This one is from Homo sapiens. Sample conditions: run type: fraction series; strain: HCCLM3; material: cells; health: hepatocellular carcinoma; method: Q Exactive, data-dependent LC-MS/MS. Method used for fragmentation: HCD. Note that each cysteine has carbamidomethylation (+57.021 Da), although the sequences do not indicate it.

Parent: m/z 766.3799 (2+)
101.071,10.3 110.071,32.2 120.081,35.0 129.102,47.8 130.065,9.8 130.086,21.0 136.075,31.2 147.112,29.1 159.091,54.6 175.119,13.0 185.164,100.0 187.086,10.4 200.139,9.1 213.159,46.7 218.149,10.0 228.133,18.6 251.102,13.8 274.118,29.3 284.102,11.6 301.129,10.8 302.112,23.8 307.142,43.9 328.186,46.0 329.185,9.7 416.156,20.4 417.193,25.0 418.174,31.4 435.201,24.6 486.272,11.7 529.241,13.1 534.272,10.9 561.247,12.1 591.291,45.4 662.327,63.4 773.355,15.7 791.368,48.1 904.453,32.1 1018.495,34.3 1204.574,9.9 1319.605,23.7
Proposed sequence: LVDWNLEAGVQCK
Confidence: 0.99
Modifications: only the fixed ones
Monoisotopic mass: 1530.7501 Da
Precursor mass error: -3.1 ppm
Share of listed intensity explained: 82%
Bonds covered: 11 of 12
Organism: Homo sapiens
Observed mass: 1530.745 Da
Order taken from the database: L1-V2
Peaks accounted for: 147.112 = y1; 307.142 = y2; 435.201 = y3; 534.272 = y4; 591.291 = y5; 662.327 = y6; 791.368 = y7; 904.453 = y8; 1018.495 = y9; 1204.574 = y10; 1319.605 = y11; 213.159 = b2; 328.186 = b3; 129.102 = y1-H2O; 130.086 = y1-NH3; 417.193 = y3-H2O; 418.174 = y3-NH3; 773.355 = y7-H2O; 185.164 = a2; 200.139 = int NL-CO; 228.133 = int NL; 274.118 = int DW-CO; 301.129 = int WN; 302.112 = int DW; 416.156 = int DWN; 529.241 = int DWNL; 101.071 = Q immonium; 159.091 = W immonium